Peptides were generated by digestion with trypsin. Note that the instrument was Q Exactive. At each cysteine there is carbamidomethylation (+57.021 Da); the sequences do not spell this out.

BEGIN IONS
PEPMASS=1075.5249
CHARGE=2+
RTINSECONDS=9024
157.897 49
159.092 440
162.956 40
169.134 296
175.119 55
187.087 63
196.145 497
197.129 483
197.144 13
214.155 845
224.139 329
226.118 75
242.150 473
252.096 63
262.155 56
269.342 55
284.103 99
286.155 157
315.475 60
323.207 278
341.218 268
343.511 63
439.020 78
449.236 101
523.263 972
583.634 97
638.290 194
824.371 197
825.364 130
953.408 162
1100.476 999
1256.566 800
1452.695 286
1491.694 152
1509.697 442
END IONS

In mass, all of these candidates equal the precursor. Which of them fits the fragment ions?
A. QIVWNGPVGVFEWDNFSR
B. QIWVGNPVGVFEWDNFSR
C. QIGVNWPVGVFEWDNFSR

QIVWNGPVGVFEWDNFSR, option A.

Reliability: 0.99
What each peak is:
m/z 159.092: W immonium
m/z 169.134: internal-PV-CO
m/z 175.119: y1
m/z 197.129: internal-PV
m/z 214.155: a2
m/z 224.139: b2-H2O
m/z 242.150: b2
m/z 262.155: y2
m/z 286.155: internal-VW
m/z 323.207: b3-H2O
m/z 341.218: b3
m/z 523.263: y4
m/z 638.290: y5
m/z 824.371: y6
m/z 953.408: y7
m/z 1100.476: y8
m/z 1256.566: y10
m/z 1452.695: y12
m/z 1491.694: y13-H2O
m/z 1509.697: y13